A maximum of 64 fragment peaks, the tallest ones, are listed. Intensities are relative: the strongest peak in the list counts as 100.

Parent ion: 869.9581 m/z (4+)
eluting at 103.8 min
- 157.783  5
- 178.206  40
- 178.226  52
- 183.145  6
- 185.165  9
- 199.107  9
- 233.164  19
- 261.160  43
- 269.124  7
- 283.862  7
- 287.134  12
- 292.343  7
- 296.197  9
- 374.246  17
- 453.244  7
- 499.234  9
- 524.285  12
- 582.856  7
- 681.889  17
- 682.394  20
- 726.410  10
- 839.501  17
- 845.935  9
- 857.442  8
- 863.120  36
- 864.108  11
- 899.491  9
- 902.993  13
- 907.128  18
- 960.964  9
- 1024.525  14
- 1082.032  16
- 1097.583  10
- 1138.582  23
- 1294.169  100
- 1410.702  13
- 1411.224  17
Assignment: FLLVGQTMPTLLDEDLTK[GG]DGIEALSSRPFR 60%
Interpreted peaks: int PT (199.107) | a_2 (233.164) | b_2 (261.160) | int GQT-18 (269.124) | int GQT (287.134) | b_3 (374.246) | y_14^2 (845.935) | y_22^3 (863.120) | y_17^2 (1024.525) | y_18^2 (1082.032) | y_19^2 (1138.582) | y_22^2 (1294.169)

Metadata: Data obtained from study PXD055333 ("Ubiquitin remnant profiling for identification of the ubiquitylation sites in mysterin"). Sample source (organism): Homo sapiens. The digest was prepared with trypsin. Run on Orbitrap Fusion Lumos, fragmented with HCD.